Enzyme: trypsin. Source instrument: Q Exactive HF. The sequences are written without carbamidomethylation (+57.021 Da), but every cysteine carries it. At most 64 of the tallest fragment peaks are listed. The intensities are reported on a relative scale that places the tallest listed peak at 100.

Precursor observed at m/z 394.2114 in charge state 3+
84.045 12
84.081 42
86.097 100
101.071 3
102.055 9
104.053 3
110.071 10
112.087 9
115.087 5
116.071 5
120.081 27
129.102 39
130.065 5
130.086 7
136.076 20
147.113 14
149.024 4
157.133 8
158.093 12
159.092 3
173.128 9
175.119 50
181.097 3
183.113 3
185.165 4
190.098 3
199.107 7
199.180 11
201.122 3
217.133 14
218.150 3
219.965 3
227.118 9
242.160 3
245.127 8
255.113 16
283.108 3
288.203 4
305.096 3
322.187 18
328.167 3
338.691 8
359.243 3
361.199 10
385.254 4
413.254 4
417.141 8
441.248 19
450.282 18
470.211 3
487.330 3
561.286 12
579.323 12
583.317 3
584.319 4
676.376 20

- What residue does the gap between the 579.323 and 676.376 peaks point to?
  The gap amounts to 97.053; the matching residue is proline (P) at residue mass 97.053.

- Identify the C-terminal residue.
  It is arginine (R).

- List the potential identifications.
  MPYIPEKFR 98%

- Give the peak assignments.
  E-H2O immonium (84.045), K-NH3 immonium (84.081), L/I immonium (86.097), E immonium (102.055), M immonium (104.053), R-NH3 immonium (112.087), F immonium (120.081), Y immonium (136.076), y(1)-NH3+ (158.093), y(1)+ (175.119), y(3)-NH3++ (217.133), y(2)+ (322.187), y(5)++ (338.691), y(3)+ (450.282), y(4)+ (579.323), y(5)+ (676.376)